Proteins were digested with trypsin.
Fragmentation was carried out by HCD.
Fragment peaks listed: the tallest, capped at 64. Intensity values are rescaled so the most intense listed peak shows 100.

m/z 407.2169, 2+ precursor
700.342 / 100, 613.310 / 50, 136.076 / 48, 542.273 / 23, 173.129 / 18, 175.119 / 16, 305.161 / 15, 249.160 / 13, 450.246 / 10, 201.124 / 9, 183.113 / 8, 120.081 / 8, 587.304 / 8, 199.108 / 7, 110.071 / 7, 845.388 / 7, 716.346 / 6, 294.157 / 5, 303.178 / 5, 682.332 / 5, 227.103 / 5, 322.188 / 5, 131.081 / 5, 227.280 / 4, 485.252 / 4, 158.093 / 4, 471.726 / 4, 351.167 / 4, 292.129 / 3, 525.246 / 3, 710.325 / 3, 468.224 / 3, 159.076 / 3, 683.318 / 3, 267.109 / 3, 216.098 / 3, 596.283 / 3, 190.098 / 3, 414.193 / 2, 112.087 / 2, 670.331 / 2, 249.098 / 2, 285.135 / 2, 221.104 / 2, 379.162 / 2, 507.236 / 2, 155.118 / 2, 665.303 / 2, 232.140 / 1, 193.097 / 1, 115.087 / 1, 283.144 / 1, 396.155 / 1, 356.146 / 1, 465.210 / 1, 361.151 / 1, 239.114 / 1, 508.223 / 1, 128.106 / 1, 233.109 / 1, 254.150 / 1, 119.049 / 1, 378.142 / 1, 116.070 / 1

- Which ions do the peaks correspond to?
  y1 +R: 175.119
y2 +F: 322.188
y3 +Y: 485.252
y4 +G: 542.273
y5 +A: 613.310
y6 +S: 700.342
b2 +IS: 201.124
y1-NH3: 158.093
y2-NH3: 305.161
y3-NH3: 468.224
y4-NH3: 525.246
y5-NH3: 596.283
y6-H2O: 682.332
y6-NH3: 683.318
b2-H2O: 183.113
b3-H2O: 254.150
a2: 173.129
internal SA-CO: 131.081
internal SA: 159.076
internal SAG: 216.098
internal AGY: 292.129
internal SAGY: 379.162
Imm-R-NH3: 112.087
Imm-F: 120.081
Imm-Y: 136.076

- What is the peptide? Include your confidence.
  ISAGYFR (prob. 0.99)
Apparently also in the isolation window: YLPEEHFAGR/3 at m/z 406.87, with y2 232.140, y3 303.178, y4 450.246, y5 587.304, y6 716.346, y7 845.388